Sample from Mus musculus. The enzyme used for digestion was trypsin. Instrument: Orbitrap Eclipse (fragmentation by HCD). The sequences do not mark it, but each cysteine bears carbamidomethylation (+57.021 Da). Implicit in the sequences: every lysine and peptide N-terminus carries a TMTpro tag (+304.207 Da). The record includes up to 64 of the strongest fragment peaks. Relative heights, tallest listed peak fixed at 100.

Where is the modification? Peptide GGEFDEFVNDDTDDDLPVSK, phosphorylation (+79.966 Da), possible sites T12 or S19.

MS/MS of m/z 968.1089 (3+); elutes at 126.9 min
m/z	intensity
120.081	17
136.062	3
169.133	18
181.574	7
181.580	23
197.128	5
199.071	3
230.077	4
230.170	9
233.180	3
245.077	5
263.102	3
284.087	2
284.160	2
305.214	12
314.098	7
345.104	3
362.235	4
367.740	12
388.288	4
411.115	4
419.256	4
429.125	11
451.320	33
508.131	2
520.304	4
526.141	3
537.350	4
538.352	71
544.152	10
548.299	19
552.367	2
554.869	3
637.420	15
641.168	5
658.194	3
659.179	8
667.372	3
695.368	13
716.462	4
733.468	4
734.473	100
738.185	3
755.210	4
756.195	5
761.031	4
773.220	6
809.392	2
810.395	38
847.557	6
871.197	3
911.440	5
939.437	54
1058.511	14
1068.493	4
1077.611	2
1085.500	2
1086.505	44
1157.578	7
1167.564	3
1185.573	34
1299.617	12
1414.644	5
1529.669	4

It is T12, and not S19, that fits y_2 at 538.352, y_3 at 637.420 and y_4 at 734.473. The residue carrying it is T12: GGEFDEFVNDDT[+79.9663]DDDLPVSK.

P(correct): 99%
Assignments:
m/z 120.081: imm F
m/z 169.133: internal-PV-CO
m/z 197.128: internal-PV
m/z 230.077: internal-ND
m/z 245.077: internal-DE
m/z 263.102: internal-FD
m/z 284.160: internal-PVS
m/z 305.214: cleaved tag
m/z 345.104: internal-NDD
m/z 362.235: b_1
m/z 367.740: y_4++
m/z 419.256: b_2
m/z 451.320: y_1
m/z 520.304: a_3
m/z 538.352: y_2
m/z 548.299: b_3
m/z 637.420: y_3
m/z 667.372: a_4
m/z 695.368: b_4
m/z 716.462: y_4-H2O
m/z 734.473: y_4
m/z 810.395: b_5
m/z 847.557: y_5
m/z 911.440: a_6
m/z 939.437: b_6
m/z 1058.511: a_7
m/z 1068.493: b_7-H2O
m/z 1077.611: y_7
m/z 1086.505: b_7
m/z 1157.578: a_8
m/z 1167.564: b_8-H2O
m/z 1185.573: b_8
m/z 1299.617: b_9
m/z 1414.644: b_10
m/z 1529.669: b_11